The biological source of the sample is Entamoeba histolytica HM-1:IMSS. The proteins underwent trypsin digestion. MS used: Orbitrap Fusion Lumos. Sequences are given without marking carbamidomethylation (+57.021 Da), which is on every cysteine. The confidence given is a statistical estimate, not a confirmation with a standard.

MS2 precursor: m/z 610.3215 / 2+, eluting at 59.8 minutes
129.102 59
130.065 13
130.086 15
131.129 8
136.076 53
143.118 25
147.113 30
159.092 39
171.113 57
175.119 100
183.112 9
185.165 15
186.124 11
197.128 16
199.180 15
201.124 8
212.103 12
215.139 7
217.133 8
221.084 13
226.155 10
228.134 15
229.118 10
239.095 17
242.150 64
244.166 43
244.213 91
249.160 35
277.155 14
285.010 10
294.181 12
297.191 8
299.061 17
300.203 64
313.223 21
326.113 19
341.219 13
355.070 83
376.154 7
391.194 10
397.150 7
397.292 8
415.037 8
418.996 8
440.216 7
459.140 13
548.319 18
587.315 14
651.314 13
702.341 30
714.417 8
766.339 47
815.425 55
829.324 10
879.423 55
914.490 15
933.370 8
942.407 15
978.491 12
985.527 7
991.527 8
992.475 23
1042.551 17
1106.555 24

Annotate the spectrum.
175.119 is y1; 391.194 is y3; 651.314 is y5; 766.339 is y6; 879.423 is y7; 440.216 is y7++; 978.491 is y8; 1106.555 is y10; 171.113 is b2; 242.150 is b3; 341.219 is b4; 587.315 is y5-CH4SO; 702.341 is y6-CH4SO; 815.425 is y7-CH4SO; 914.490 is y8-CH4SO; 985.527 is y9-CH4SO; 1042.551 is y10-CH4SO; 143.118 is a2; 313.223 is a4; 228.134 is internal-GAV; 376.154 is internal-LDM(ox)

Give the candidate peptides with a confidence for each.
{"LGAVLDM(ox)ITDR": "almost certain, 99%"}

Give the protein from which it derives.
CDP-diacylglycerol--inositol 3-phosphatidyltransferase (EHI_069630, C4LWQ0), residues 61 to 71.

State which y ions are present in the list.
y1, y3, y5, y6, y7, y8 and y10.